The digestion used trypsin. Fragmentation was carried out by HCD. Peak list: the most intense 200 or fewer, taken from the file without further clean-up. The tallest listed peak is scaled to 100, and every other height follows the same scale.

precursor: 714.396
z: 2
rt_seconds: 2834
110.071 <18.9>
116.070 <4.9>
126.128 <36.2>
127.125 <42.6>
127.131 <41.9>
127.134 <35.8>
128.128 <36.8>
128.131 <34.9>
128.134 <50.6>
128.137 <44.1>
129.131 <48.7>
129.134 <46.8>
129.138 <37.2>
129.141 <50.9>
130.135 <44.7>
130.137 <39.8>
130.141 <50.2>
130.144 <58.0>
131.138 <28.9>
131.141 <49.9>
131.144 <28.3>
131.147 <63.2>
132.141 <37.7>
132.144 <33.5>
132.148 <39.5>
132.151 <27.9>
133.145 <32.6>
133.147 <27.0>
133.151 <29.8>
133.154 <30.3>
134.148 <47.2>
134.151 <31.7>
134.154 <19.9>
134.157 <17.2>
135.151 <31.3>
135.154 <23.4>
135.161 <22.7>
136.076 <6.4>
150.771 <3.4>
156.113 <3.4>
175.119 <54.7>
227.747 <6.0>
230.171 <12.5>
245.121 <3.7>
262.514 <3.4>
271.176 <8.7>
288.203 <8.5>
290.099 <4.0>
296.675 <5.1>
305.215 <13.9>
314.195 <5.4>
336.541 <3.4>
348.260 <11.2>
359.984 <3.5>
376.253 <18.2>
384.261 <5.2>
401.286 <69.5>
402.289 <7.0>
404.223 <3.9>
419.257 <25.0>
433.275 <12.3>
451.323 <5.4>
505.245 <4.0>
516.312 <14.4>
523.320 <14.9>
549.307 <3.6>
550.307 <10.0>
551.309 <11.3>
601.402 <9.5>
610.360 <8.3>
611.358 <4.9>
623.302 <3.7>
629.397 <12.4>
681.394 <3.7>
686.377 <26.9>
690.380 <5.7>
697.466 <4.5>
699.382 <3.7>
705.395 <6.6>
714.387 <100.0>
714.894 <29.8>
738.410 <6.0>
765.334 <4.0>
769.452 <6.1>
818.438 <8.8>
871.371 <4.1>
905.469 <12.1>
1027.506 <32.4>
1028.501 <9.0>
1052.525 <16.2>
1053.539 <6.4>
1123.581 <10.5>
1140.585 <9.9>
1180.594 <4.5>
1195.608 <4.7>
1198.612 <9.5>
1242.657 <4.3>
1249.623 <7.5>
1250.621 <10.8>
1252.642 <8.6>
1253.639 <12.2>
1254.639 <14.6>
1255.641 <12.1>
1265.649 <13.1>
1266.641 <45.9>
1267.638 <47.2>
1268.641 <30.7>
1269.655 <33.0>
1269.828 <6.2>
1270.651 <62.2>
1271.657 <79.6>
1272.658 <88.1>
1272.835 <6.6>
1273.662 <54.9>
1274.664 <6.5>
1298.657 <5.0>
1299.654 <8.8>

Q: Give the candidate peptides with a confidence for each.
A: (+304.21)-AFSQSSDLIR
Confidence: 99%

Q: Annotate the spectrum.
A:
y3	401.286
tag reporter	131.147
tag reporter	130.144
y1	175.119
tag reporter	129.141
tag reporter	128.134
tag reporter	130.141
tag reporter	131.141
tag reporter	129.131
tag reporter	134.148
tag reporter	129.134
tag reporter	130.135
tag reporter	128.137
tag reporter	127.125
tag reporter	127.131
tag reporter	130.137
tag reporter	132.148
tag reporter	132.141
tag reporter	129.138
tag reporter	128.128
tag reporter	126.128
tag reporter	127.134
tag reporter	128.131
tag reporter	132.144
tag reporter	133.145
b7	1027.506
tag reporter	134.151
tag reporter	135.151
tag reporter	133.154
tag reporter	133.151
tag reporter	131.138
tag reporter	131.144
tag reporter	132.151
tag reporter	133.147
tag reporter	135.154
tag reporter	135.161
tag reporter	134.154
b1	376.253
tag reporter	134.157
y9	1052.525
b2	523.320
y4	516.312
cleaved tag	305.215
y8	905.469
a1	348.260
b8	1140.585
b7 iso1	1028.501
y7	818.438
y2-NH3	271.176
y2	288.203
b3	610.360
y3 iso1	402.289
precursor-H2O++	705.395
b4	738.410
y6	690.380
y3-NH3	384.261
b3 iso1	611.358
int. SSD	290.099

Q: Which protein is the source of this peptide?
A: Zinc finger protein 768 (ZNF768, Q9H5H4), residues 521 to 530.

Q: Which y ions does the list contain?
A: y1, y2, y3, y4, y6, y7, y8 and y9.